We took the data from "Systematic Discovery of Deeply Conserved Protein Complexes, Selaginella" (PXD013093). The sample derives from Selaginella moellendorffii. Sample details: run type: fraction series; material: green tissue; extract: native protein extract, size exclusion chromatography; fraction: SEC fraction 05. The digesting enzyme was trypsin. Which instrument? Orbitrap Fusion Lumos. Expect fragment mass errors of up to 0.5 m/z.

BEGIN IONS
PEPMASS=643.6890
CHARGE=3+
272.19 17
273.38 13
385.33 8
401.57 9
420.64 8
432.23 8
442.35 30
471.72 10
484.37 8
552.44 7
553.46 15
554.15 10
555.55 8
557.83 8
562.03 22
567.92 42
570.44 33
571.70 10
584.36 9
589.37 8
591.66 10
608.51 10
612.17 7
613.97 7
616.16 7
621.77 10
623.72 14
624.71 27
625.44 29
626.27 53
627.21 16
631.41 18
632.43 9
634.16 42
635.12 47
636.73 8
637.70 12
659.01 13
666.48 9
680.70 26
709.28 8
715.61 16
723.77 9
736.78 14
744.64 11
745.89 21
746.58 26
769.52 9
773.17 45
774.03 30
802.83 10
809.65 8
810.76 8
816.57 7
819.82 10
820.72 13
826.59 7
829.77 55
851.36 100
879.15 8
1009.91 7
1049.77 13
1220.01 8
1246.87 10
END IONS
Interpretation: EVPLPLSSFFEIQGLPR (confidence 0.99)
Calculated mass: 1928.0407 Da
Intensity explained: 39%
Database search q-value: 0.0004
Order not shown by the fragments: E1-V2, P5-S8, F9-E11, P16-R17
Labelled peaks: 272.19 y(2) | 385.33 y(3) | 442.35 y(4) | 570.44 y(5) | 554.15 y(9) 2+ | 745.89 y(13) 2+ | 802.83 y(14) 2+ | 851.36 y(15) 2+ | 1246.87 b(11) | 680.70 b(12) 2+ | 744.64 b(13) 2+ | 773.17 b(14) 2+ | 829.77 b(15) 2+ | 552.44 y(5)-H2O | 666.48 y(6)-NH3 | 631.41 b(6)-H2O | 820.72 b(15)-H2O 2+ | 632.43 b(6)-H2O iso1